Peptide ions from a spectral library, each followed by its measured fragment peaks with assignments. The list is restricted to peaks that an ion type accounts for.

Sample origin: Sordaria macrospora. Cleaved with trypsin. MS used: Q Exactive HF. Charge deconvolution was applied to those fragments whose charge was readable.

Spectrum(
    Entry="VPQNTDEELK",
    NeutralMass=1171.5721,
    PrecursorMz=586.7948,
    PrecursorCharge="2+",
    mz_array=np.array([84.045,84.082,86.097,101.072,101.108,102.056,129.103,130.087,147.113,169.134,197.129,242.187,260.197,340.160,389.243,518.280,537.268,556.236,633.314,734.353,848.399,959.414,976.448]),
    intensity_array=np.array([35,89,47,36,4,19,95,43,100,32,28,5,51,7,6,16,6,8,7,8,34,7,19]),
    label=["immonium E-H2O","immonium K-NH3","immonium L/I","immonium Q","immonium K","immonium E","y1-H2O+","y1-NH3+","y1+","a2+","b2+","y2-H2O+","y2+","PQN internal","y3+","y4+","y9++","PQNTD internal","y5+","y6+","y7+","y8-NH3+","y8+"]
)
Match probability: 99%

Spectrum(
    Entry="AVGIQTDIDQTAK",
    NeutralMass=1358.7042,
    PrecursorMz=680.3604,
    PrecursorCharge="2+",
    mz_array=np.array([101.072,129.103,130.087,143.118,147.113,171.114,173.092,218.151,228.135,319.195,338.183,447.256,562.284,790.399,891.435,1002.466]),
    intensity_array=np.array([16,19,6,100,23,41,5,7,44,6,8,5,6,6,14,15]),
    label=["immonium Q","y1-H2O+","y1-NH3+","a2+","y1+","b2+","TA internal","y2+","b3+","y3+","y6++","y4+","y5+","y7+","y8+","y9-NH3+"]
)
Match probability: 99%

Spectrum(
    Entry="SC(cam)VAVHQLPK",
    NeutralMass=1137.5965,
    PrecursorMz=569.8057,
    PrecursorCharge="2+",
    mz_array=np.array([84.082,86.097,110.072,129.103,147.114,220.075,226.155,244.166,248.071,347.138,418.175,622.364,792.474]),
    intensity_array=np.array([46,38,16,50,19,11,14,82,100,39,13,21,19]),
    label=["immonium K-NH3","immonium L/I","immonium H","y1-H2O+","y1+","a2+","y2-H2O+","y2+","b2+","b3+","b4+","y5+","y7+"]
)
Match probability: 99%

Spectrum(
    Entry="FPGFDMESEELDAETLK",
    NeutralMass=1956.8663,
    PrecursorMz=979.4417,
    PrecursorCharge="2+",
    mz_array=np.array([147.113,155.081,201.087,217.135,245.129,260.196,302.150,361.245,417.176,561.324,564.249,677.256,789.430,1134.554]),
    intensity_array=np.array([87,70,18,100,16,30,89,53,68,69,22,15,17,21]),
    label=["y1+","PG internal","AE internal","a2+","b2+","y2+","b3+","y3+","PGFD internal","y5+","b5+","PGFDME internal","y7+","y10+"]
)
Match probability: 99%